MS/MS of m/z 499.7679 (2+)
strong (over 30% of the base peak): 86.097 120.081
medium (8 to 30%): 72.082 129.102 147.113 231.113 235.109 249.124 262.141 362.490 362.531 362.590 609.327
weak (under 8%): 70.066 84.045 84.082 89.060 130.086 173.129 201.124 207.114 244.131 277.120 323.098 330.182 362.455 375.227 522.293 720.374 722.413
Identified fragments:
147.113  y1
262.141  y2
375.227  y3
522.293  y4
609.327  y5
722.413  y6
277.120  b2
129.102  y1-H2O
130.086  y1-NH3
244.131  y2-H2O
249.124  a2
173.129  internal IS-CO
201.124  internal IS
207.114  internal SF-CO
235.109  internal SF
84.045  imm E-H2O
84.082  imm K-NH3
86.097  imm L/I
120.081  imm F
First choice: EFISFIDK [99%]
Chemical formula: C48H71N9O14
Intensity explained: 74%
Backbone bonds with an ion: 6 of 7
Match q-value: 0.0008
From protein: Aspartyl aminopeptidase (dnpep, Q54M70)
Residues: 10-17
Protein's organism: Dictyostelium discoideum

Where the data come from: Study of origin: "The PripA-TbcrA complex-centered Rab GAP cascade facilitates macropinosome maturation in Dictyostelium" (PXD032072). Organism(s): Dictyostelium discoideum. Digested with trypsin. These are HCD spectra acquired on Q Exactive.